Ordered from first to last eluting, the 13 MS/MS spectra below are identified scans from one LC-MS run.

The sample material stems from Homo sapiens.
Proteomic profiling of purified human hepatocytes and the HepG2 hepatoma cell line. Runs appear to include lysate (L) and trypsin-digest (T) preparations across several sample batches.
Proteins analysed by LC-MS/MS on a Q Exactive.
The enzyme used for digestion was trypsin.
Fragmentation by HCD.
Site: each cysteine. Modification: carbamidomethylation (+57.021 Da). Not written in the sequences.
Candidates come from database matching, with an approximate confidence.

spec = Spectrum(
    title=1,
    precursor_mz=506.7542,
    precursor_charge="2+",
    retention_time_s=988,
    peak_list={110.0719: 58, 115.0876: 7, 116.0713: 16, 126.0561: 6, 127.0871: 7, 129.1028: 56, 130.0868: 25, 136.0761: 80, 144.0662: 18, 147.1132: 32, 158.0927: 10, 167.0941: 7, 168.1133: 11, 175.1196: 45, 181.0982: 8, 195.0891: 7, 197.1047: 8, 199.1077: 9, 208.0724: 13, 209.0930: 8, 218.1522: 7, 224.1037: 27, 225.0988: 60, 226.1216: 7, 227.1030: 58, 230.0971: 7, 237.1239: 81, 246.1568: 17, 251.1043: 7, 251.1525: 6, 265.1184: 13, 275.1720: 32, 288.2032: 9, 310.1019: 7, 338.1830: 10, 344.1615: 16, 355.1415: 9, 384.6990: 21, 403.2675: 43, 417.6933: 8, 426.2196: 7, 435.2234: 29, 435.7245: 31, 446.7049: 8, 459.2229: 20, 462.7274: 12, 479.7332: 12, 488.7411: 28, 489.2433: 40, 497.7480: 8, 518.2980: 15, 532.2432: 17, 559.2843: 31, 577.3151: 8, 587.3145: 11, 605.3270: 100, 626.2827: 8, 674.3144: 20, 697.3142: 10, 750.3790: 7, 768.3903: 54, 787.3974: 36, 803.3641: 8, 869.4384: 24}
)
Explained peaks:
y1 +K 147.1132
y2 +A 218.1522
y3 +G 275.1720
y4 +K 403.2675
y5 +D 518.2980
y6 +S 605.3270
y7 +Y 768.3903
y7++ 384.6990
y8 +T 869.4384
y8++ 435.2234
b1 +[Acetyl]-T 144.0662
y1-H2O 129.1028
y1-NH3 130.0868
y6-H2O 587.3145
y7-H2O 750.3790
y8-H2O++ 426.2196
b2-H2O 227.1030
a1 116.0713
precursor-H2O++ 497.7480
int TY-CO 237.1239
int YS 251.1043
int TY 265.1184
immonium Y 136.0761
y8++ isotope 435.7245
Proposed sequence: [Acetyl]-TTYSDKGAK
How sure: very high, 99%
Alternative assignments: -

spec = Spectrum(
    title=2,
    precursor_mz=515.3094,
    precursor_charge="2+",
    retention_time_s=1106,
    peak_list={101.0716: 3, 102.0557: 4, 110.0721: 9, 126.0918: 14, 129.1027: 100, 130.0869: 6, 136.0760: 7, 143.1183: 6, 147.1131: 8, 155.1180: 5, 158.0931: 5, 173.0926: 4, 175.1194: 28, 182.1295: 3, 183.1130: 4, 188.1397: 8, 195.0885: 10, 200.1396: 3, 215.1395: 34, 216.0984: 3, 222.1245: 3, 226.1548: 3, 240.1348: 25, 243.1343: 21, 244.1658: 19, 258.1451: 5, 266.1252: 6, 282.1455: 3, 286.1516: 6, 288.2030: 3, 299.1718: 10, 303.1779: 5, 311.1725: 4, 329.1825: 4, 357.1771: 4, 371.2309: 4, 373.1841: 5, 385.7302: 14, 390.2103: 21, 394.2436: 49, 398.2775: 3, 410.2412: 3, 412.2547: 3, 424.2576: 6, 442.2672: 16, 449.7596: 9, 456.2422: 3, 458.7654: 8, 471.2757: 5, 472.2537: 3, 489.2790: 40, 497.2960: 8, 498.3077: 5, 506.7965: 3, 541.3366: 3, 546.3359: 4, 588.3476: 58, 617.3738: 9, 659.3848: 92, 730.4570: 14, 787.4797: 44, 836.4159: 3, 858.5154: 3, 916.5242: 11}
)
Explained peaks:
y1 +R 175.1194
y2 +Q 303.1779
y3 +S 390.2103
y4 +V 489.2790
y5 +V 588.3476
y6 +A 659.3848
y7 +K 787.4797
y7++ 394.2436
y8 +E 916.5242
y8++ 458.7654
b2 +IE 243.1343
b3 +K 371.2309
b4 +A 442.2672
b5 +V 541.3366
y1-NH3 158.0931
y2-NH3 286.1516
y3-NH3 373.1841
y4-NH3 472.2537
y7-NH3++ 385.7302
y8-H2O++ 449.7596
b4-H2O 424.2576
a2 215.1395
precursor-NH3++ 506.7965
int KA 200.1396
int SQ 216.0984
int EK-H2O 240.1348
int EK 258.1451
int EKA-H2O 311.1725
int EKA 329.1825
int KAVV 398.2775
immonium Q 101.0716
immonium E 102.0557
Proposed sequence: IEKAVVSQR
How sure: very high, 99%
Alternative assignments: -

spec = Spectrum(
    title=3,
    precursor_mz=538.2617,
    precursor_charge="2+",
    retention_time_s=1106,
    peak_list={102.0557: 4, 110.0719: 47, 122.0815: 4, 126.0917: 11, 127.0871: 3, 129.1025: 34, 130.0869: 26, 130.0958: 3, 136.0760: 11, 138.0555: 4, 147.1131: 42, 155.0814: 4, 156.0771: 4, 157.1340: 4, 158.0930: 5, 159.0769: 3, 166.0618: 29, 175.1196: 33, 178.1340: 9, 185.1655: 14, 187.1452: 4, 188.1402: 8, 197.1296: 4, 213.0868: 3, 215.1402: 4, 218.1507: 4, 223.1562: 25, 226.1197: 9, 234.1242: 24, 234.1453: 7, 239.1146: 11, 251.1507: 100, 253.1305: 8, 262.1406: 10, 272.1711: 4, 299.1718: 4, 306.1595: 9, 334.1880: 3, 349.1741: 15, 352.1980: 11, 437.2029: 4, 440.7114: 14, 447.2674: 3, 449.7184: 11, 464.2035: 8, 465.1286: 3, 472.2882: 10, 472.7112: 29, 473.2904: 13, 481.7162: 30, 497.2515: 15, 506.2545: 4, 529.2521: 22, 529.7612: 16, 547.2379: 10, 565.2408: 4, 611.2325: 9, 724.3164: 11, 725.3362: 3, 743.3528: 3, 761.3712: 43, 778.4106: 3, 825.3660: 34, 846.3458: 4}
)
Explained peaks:
y1 +K 147.1131
y2 +D 262.1406
y3 +S 349.1741
y4 +D 464.2035
y5 +M[Oxidation] 611.2325
y6 +I 724.3164
y7 +T 825.3660
y8++ +H 481.7162
b2 +LH 251.1507
b3 +T 352.1980
y1-H2O 129.1025
y1-NH3 130.0869
y5-CH4SO 547.2379
y7-CH4SO 761.3712
y8-CH4SO++ 449.7184
y8-H2O++ 472.7112
b3-H2O 334.1880
b4-H2O 447.2674
a2 223.1562
precursor-H2O++ 529.2521
int TI-CO 187.1452
int TI-H2O 197.1296
int TI 215.1402
int HT 239.1146
int M[Oxidation]DSD 465.1286
immonium H 110.0719
Proposed sequence: LHTIM[Oxidation]DSDK
How sure: very high, 99%
Alternative assignments: -

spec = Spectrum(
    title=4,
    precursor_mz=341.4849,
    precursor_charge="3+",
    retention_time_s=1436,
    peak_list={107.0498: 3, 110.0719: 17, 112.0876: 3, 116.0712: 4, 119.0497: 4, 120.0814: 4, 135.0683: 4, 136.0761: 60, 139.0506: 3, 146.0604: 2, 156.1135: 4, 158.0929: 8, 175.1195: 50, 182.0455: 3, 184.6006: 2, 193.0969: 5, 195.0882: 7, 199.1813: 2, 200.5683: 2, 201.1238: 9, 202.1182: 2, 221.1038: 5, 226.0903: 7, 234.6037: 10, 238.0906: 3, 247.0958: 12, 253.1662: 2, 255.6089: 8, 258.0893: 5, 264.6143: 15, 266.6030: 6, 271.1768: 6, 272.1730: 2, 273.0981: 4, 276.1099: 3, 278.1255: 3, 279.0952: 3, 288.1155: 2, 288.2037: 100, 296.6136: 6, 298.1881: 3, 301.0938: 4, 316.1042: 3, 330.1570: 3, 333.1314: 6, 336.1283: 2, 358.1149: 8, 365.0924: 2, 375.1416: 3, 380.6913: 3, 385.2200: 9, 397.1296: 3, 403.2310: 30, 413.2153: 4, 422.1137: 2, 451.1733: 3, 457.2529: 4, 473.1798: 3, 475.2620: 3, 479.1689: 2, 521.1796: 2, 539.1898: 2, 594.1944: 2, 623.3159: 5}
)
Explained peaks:
y1 +R 175.1195
y2 +I 288.2037
y3 +D 403.2310
y3++ 202.1182
y5 +GY 623.3159
y6++ +H 380.6913
b3++ +DM[Oxidation]H 200.5683
y1-NH3 158.0929
y2-NH3 271.1768
y3-H2O 385.2200
b3-CH4SO 336.1283
int HG 195.0882
int HGYD 473.1798
immonium H 110.0719
immonium R-NH3 112.0876
immonium Y 136.0761
Proposed sequence: DM[Oxidation]HGYDIR
How sure: very high, 98%
Alternative assignments: -

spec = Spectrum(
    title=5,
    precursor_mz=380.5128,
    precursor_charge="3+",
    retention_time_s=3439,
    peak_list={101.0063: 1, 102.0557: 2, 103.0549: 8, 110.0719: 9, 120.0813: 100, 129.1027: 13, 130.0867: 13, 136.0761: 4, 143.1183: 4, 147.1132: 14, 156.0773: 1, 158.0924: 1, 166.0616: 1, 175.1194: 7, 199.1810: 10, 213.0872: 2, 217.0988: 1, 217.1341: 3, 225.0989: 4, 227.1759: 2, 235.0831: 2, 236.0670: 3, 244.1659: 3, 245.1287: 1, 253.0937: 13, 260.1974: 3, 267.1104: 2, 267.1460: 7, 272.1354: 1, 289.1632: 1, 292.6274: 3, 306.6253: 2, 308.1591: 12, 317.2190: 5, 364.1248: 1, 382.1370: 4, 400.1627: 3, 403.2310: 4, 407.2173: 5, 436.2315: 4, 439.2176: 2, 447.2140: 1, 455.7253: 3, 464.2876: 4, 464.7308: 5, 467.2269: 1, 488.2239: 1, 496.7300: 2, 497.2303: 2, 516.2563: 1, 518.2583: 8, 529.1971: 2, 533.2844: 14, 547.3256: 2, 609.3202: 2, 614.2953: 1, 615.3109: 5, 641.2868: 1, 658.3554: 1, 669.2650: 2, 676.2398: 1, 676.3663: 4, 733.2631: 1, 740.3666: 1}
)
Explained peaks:
y1 +K 147.1132
y2 +L 260.1974
y3 +G 317.2190
y4 +F 464.2876
y6 +EM[Oxidation] 740.3666
y7++ +H 439.2176
y8++ +D 496.7300
b3 +FDH 400.1627
b5 +EM[Oxidation] 676.2398
y1-H2O 129.1027
y1-NH3 130.0867
y5-CH4SO 547.3256
y6-CH4SO 676.3663
y7-CH4SO++ 407.2173
y8-CH4SO++ 464.7308
int DH-CO 225.0989
int DH 253.0937
int HE 267.1104
int DHE-H2O 364.1248
int DHE 382.1370
immonium E 102.0557
immonium H 110.0719
immonium F 120.0813
y8++ isotope 497.2303
Proposed sequence: FDHEM[Oxidation]FGLK
How sure: very high, 99%
Alternative assignments: -

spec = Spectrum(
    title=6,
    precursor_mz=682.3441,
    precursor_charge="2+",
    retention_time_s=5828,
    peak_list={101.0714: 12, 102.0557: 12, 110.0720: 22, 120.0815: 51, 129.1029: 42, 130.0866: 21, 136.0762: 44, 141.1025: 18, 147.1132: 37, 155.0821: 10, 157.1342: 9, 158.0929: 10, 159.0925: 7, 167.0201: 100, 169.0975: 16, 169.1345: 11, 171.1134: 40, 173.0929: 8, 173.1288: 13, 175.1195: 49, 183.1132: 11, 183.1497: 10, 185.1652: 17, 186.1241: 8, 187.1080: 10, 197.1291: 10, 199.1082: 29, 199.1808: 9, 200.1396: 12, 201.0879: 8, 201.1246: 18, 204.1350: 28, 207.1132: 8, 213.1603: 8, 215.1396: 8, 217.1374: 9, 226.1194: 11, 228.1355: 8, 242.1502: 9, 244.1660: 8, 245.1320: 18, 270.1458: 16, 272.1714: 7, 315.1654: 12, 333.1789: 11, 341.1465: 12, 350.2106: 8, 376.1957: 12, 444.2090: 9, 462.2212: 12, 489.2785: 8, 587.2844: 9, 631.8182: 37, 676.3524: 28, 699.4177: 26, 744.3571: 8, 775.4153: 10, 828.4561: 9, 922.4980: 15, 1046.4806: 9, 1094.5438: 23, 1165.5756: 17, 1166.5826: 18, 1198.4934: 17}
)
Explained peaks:
y1 +K 147.1132
y2 +G 204.1350
y3 +E 333.1789
y4 +E 462.2212
y6 +TL 676.3524
y7 +V 775.4153
y8 +F 922.4980
y10 +GN[Deamidated] 1094.5438
y11 +A 1165.5756
y12++ +P 631.8182
b2 +TP 199.1082
b3 +A 270.1458
y1-H2O 129.1029
y1-NH3 130.0866
y2-H2O 186.1241
y2-NH3 187.1080
y3-H2O 315.1654
y4-H2O 444.2090
a2 171.1134
a3 242.1502
int PAG 226.1194
int PAGN[Deamidated] 341.1465
int PAGN[Deamidated]FV 587.2844
immonium E 102.0557
immonium F 120.0815
y11 isotope 1166.5826
Proposed sequence: TPAGN[Deamidated]FVTLEEGK
How sure: very high, 99%
Alternative assignments: -

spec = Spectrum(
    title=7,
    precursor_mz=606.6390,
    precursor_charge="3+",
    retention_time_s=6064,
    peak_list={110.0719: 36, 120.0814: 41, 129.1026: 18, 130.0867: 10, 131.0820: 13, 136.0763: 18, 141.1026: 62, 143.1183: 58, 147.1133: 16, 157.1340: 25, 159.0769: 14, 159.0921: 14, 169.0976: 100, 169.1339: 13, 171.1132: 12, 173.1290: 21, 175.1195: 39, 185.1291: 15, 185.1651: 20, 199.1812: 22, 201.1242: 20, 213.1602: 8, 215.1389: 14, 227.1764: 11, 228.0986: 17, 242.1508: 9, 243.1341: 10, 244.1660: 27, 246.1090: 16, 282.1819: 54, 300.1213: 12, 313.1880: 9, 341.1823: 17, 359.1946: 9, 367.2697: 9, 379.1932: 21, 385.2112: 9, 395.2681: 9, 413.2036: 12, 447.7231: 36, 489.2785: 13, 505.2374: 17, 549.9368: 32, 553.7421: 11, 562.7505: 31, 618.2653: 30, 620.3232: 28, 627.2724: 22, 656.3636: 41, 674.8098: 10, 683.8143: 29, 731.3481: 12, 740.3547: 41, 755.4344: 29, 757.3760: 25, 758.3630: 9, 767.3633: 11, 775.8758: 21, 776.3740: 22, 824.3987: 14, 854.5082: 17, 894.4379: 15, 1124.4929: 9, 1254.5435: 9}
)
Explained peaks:
y1 +R 175.1195
y4 +NSI 489.2785
y5 +M 620.3232
y6 +H 757.3760
y6++ 379.1932
y7 +H 894.4379
y7++ 447.7231
y8++ +D 505.2374
y9 +N[Deamidated] 1124.4929
y9++ 562.7505
y10++ +E 627.2724
y11++ +I 683.8143
y12++ +L 740.3547
y13++ +A 775.8758
y14++ +P 824.3987
y14+++ 549.9368
b2 +GI 171.1132
y9-H2O++ 553.7421
y10-H2O++ 618.2653
y11-H2O++ 674.8098
y12-H2O++ 731.3481
y13-NH3++ 767.3633
a2 143.1183
int IPA 282.1819
int IPAL 395.2681
immonium H 110.0719
y13++ isotope 776.3740
Proposed sequence: GIPALIEN[Deamidated]DHHMNSIR
How sure: very high, 99%
Alternative assignments: -

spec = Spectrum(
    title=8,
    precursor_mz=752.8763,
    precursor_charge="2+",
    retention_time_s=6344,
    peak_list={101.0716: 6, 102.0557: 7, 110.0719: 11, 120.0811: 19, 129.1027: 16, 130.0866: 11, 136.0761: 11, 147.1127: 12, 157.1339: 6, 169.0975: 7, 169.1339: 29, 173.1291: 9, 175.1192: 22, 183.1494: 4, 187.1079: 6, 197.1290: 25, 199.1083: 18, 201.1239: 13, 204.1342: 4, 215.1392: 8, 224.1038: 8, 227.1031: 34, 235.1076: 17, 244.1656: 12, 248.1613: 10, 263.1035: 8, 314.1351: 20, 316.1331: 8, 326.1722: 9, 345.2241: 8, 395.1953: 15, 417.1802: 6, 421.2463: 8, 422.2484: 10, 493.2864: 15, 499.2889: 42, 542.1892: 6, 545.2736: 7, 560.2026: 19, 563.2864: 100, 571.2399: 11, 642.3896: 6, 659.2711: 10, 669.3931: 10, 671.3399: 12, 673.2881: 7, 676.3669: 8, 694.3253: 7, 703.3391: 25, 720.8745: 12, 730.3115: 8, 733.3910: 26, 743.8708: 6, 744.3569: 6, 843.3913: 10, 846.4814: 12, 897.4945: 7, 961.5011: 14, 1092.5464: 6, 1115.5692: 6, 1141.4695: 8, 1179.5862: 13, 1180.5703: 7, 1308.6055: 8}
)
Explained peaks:
y1 +K 147.1127
y2 +T 248.1613
y3 +M[Oxidation] 395.1953
y5 +PA 563.2864
y6 +I 676.3669
y7 +G 733.3910
y8 +L 846.4814
y9 +D 961.5011
y10 +M 1092.5464
y11 +S 1179.5862
y12 +E 1308.6055
y13++ +P 703.3391
b2 +VP 197.1290
b3 +E 326.1722
b6 +SMD 659.2711
y1-H2O 129.1027
y1-NH3 130.0866
y5-CH4SO 499.2889
y5-H2O 545.2736
y7-CH4SO 669.3931
y13-CH4SO++ 671.3399
y13-H2O++ 694.3253
a2 169.1339
precursor-CH4SO++ 720.8745
precursor-H2O++ 743.8708
precursor-NH3++ 744.3569
int PA 169.0975
int PE-CO 199.1083
int PE 227.1031
int PES 314.1351
int PAM[Oxidation] 316.1331
int MDLG 417.1802
int PESMD 560.2026
int PESMDL 673.2881
immonium E 102.0557
Proposed sequence: VPESMDLGIPAM[Oxidation]TK
How sure: very high, 99%
Alternative assignments: -

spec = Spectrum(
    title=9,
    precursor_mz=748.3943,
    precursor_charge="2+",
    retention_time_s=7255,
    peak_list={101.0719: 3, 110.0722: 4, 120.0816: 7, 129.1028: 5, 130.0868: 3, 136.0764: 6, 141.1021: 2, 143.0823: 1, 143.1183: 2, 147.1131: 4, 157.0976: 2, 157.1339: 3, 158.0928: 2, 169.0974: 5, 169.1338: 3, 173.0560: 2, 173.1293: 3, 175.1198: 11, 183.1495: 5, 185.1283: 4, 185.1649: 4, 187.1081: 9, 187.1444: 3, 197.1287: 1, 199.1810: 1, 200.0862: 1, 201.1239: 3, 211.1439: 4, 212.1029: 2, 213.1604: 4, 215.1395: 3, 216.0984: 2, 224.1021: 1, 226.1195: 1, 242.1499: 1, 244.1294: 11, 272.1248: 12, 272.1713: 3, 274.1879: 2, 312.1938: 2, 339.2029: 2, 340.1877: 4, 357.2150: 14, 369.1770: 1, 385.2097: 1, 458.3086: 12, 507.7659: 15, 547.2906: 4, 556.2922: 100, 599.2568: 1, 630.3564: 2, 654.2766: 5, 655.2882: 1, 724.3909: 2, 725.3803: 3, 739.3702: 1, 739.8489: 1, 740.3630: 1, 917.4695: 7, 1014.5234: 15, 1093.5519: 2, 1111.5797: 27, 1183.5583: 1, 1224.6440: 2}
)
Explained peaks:
y1 +R 175.1198
y4 +IGI 458.3086
y6 +GD 630.3564
y9 +GTE 917.4695
y10 +P 1014.5234
y10++ 507.7659
y11 +P 1111.5797
y11++ 556.2922
b2 +GN[Deamidated] 173.0560
b3 +V 272.1248
b4 +L 385.2097
y1-NH3 158.0928
y11-H2O++ 547.2906
a3 244.1294
a4 357.2150
int LP-CO 183.1495
int VL-CO 185.1649
int LP 211.1439
int VL 213.1604
Proposed sequence: GN[Deamidated]VLPPGTEGDIGIR
How sure: very high, 99%
Alternative assignments: -

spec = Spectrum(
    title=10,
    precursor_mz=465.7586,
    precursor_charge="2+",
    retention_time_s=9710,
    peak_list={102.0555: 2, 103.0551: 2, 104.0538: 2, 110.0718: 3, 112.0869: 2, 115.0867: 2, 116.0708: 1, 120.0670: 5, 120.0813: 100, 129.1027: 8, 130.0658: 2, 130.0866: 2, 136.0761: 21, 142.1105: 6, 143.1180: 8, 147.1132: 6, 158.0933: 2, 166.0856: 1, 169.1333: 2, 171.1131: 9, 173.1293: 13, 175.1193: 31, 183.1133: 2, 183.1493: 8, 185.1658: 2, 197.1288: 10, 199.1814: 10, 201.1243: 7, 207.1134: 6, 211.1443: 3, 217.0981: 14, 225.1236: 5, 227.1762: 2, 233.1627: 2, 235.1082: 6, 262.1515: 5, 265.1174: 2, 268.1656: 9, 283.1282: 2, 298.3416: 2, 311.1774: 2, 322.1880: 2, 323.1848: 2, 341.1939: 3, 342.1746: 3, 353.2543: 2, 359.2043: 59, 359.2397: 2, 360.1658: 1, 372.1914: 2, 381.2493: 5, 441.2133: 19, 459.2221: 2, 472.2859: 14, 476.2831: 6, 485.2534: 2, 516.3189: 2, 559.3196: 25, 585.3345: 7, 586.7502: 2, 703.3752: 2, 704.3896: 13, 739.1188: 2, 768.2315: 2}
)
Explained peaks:
y1 +R 175.1193
y2 +S 262.1515
y3 +P 359.2043
y4 +L 472.2859
y5 +S 559.3196
b2 +[Gln->pyro-Glu]-QL 225.1236
b3 +F 372.1914
b4 +S 459.2221
y1-NH3 158.0933
y3-H2O 341.1939
y3-NH3 342.1746
b2-H2O 207.1134
b4-H2O 441.2133
a2 197.1288
int SL-CO 173.1293
int SL-H2O 183.1133
int LP-CO 183.1493
int SL 201.1243
int LP 211.1443
int FS-H2O 217.0981
int FS 235.1082
immonium R-NH3 112.0869
immonium F 120.0813
Proposed sequence: [Gln->pyro-Glu]-QLFSLPSR
How sure: very high, 99%
Alternative assignments: -

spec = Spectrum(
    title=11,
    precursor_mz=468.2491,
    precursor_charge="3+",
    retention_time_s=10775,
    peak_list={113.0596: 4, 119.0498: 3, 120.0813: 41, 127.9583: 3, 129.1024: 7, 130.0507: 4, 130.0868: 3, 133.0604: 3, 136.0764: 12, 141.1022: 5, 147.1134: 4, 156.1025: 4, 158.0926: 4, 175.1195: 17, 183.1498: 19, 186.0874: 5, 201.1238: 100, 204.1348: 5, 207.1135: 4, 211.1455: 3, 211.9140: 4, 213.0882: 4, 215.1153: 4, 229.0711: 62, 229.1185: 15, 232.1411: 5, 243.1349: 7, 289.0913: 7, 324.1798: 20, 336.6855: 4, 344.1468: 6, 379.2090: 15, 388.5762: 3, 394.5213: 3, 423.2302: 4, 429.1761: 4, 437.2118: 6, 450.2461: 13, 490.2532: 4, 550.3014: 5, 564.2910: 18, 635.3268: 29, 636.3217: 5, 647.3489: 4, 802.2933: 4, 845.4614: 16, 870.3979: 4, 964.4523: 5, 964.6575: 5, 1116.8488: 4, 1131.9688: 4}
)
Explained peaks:
y1 +R 175.1195
y2 +G 232.1411
y3 +F 379.2090
y4 +A 450.2461
y5 +N 564.2910
y6 +A 635.3268
y8 +PI 845.4614
y8++ 423.2302
b2 +DI 229.1185
b3 +D 344.1468
y1-NH3 158.0926
y2-NH3 215.1153
a2 201.1238
int PI-CO 183.1498
int AN 186.0874
int PI 211.1455
immonium F 120.0813
Proposed sequence: DIDITPIANAFGR
How sure: very high, 99%
Alternative assignments: -

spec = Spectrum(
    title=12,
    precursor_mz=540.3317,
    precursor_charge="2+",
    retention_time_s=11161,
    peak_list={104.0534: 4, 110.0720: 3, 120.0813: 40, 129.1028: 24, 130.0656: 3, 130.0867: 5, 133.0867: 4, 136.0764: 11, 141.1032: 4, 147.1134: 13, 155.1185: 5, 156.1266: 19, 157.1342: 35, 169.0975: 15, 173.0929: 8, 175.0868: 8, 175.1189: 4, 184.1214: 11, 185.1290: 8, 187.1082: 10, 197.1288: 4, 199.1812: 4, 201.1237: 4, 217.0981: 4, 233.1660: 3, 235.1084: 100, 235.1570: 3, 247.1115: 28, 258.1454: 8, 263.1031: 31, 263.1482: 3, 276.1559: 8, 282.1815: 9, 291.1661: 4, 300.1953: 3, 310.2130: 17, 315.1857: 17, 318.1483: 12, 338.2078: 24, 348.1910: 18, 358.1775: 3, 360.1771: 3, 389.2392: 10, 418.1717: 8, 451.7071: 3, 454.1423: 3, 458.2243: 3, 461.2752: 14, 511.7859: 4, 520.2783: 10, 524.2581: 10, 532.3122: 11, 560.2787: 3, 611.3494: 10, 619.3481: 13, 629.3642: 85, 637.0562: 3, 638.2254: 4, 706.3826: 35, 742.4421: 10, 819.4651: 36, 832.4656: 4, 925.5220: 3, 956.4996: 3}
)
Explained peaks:
y1 +K 147.1134
y3 +SG 291.1661
y4 +G 348.1910
y5 +L 461.2752
y6 +A 532.3122
y7 +P 629.3642
y7++ 315.1857
y8 +L 742.4421
b3 +[Gln->pyro-Glu]-QLI 338.2078
y1-H2O 129.1028
y1-NH3 130.0867
y2-NH3 187.1082
y6-NH3++ 258.1454
y7-H2O 611.3494
a2 197.1288
a3 310.2130
int LPA 282.1815
Proposed sequence: [Gln->pyro-Glu]-QLILPALGSGK
How sure: high, 90%
Alternative assignments: -

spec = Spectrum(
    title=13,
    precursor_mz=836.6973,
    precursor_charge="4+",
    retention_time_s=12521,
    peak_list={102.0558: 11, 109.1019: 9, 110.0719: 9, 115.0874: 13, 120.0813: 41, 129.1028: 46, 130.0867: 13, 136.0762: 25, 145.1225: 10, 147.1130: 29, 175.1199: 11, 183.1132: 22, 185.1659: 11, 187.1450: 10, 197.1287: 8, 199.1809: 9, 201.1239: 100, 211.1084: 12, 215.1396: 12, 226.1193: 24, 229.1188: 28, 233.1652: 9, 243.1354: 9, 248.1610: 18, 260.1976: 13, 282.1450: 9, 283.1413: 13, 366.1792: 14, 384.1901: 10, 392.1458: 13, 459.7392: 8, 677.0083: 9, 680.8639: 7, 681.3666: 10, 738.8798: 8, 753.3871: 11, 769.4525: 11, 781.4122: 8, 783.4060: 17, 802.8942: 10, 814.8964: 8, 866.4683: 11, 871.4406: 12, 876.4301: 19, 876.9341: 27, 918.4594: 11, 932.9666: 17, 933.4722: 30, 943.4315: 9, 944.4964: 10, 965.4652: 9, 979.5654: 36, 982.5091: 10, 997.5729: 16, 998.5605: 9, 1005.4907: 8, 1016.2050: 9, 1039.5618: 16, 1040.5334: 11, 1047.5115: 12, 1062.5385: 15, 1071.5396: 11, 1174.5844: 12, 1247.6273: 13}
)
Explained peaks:
y1 +K 147.1130
y2 +T 248.1610
y7 781.4122
y8++ +H 459.7392
y9 +E 1047.5115
y11 +SI 1247.6273
y12++ +I 680.8639
y14++ +ED 802.8942
y15++ +F 876.4301
y16++ +I 932.9666
y17++ +V 982.5091
b2 +EV 229.1188
b9 997.5729
y1-H2O 129.1028
y1-NH3 130.0867
b2-H2O 211.1084
b3-H2O 282.1450
b7-H2O 753.3871
b8-H2O 866.4683
b9-H2O 979.5654
a1 102.0558
a2 201.1239
int IE-CO 215.1396
int PQ 226.1193
int IE 243.1354
int PQG 283.1413
int PQGT 384.1901
int FED 392.1458
immonium H 110.0719
immonium F 120.0813
y12++ isotope 681.3666
y15++ isotope 876.9341
y16++ isotope 933.4722
Proposed sequence: EVATDVRLLPQGTVIFEDISIEHFEGTVTK
How sure: high, 90%
Alternative assignments: -